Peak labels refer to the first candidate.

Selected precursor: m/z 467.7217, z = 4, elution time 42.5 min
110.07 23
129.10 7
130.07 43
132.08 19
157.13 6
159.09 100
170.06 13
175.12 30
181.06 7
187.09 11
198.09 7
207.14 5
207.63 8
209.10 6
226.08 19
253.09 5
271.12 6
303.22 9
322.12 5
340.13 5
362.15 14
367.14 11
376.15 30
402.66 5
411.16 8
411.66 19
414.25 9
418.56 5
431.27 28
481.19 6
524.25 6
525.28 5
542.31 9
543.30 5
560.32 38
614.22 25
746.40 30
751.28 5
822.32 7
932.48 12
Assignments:
m/z 175.12: y1
m/z 303.22: y2
m/z 431.27: y3
m/z 560.32: y4
m/z 746.40: y5
m/z 932.48: y6
m/z 418.56: y9+++
m/z 414.25: y3-NH3
m/z 207.63: y3-NH3++
m/z 542.31: y4-H2O
m/z 209.10: internal HA
m/z 253.09: internal DH
m/z 322.12: internal SDH-H2O
m/z 340.13: internal SDH
m/z 411.16: internal SDHA
m/z 110.07: imm. H
m/z 159.09: imm. W
Peptide call: [Gln->pyro-Glu]-QDWSDHAIWWEQKR (0.99)
Calculated monoisotopic mass: 1866.8438 Da
Intensity explained: 54%
Cleavages seen: 7 of 13
Source protein: Fermitin family homolog 3 (FERMT3, Q86UX7)
Species: Homo sapiens
Order not shown by the fragments: Q1-D5, H6-I8

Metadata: Biological source: Homo sapiens. The protease used was trypsin. Fragmentation type: HCD.